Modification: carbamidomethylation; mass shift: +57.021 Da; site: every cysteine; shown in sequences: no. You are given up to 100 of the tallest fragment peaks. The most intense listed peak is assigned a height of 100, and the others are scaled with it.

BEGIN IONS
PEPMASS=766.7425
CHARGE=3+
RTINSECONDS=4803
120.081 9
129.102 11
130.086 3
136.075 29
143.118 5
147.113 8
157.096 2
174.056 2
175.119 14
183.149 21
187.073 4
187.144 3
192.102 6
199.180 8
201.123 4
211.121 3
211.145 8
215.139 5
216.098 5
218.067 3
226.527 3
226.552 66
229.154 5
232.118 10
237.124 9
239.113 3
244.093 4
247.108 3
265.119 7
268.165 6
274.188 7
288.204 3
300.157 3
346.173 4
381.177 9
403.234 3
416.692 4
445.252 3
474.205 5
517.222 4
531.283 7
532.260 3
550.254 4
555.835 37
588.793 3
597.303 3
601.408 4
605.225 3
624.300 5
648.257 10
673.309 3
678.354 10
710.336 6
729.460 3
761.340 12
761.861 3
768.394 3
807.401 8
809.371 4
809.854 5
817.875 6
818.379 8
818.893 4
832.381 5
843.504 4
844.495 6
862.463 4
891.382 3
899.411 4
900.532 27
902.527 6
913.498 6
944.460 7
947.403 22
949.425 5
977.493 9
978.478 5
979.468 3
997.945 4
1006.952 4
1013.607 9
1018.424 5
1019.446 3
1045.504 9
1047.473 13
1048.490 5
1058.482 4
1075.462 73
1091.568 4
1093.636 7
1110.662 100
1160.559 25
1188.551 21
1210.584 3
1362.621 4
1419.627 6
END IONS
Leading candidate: RACEMLADAGIPLGNQTVLLR
Match confidence: secure
Calculated monoisotopic mass: 2297.1984 Da | Precursor error: +3.2 ppm | Explained intensity: 52% | Source protein: L-lysine 2,3-aminomutase (Ferpe_0541, H9UAY6) | Position in protein: 245-265 | Precursor neutral mass: 2297.206 Da | Peptide ends: one end was not made by the enzyme
Annotated peaks: {"175.12": "y1", "183.15": "int. IP-CO", "187.07": "int. AD", "201.12": "int. TV", "211.12": "b2-NH3", "211.15": "int. IP", "244.09": "int. DAG", "268.17": "int. GIP", "288.20": "y2", "300.16": "int. LAD", "381.18": "b6++", "416.69": "b7++", "474.21": "b8++", "517.22": "b4", "555.84": "y10++", "601.41": "y5", "648.26": "b5", "729.46": "y6", "761.34": "b6", "832.38": "b7", "843.50": "y7", "900.53": "y8", "947.40": "b8", "1013.61": "y9", "1047.47": "a10", "1075.46": "b10", "1093.64": "y10-NH3", "1110.66": "y10", "1160.56": "a11", "1188.55": "b11"}

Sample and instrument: Species: Fervidobacterium pennivorans DSM 9078. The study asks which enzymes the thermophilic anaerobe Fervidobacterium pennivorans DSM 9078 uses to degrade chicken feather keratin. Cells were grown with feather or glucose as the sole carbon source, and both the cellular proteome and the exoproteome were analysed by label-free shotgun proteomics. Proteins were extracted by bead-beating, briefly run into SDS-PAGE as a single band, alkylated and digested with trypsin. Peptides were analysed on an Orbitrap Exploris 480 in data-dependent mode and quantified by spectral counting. Digestion enzyme: trypsin. Run on Orbitrap Exploris 480.